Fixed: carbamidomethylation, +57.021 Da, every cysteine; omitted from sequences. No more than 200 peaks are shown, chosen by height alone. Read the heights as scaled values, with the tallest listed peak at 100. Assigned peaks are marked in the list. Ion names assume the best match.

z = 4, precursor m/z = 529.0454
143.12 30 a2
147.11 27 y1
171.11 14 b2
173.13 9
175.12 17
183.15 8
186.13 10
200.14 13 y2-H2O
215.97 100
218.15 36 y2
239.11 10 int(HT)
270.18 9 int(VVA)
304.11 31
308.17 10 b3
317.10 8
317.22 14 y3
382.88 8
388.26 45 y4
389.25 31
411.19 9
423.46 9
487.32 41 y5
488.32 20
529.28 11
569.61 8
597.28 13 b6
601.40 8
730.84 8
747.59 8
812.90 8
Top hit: IGHTGMPIQHIVENVVAVAK - very likely, 90%
Modified residues: none
Elemental formula: C94H157N27O26S
Mass error: +0.5 ppm
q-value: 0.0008
Neutral mass: 2112.152 Da
Order not fixed by the main ion series: I1-G2, T4-M6, P7-V15

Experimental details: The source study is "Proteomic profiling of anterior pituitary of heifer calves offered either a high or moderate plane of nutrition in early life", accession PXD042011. The sample comes from Bos taurus. Conditions of this sample: material: anterior pituitary; time: 21 weeks of age. The peptides result from digestion with trypsin. MS instrument: Q Exactive HF | fragmentation: HCD.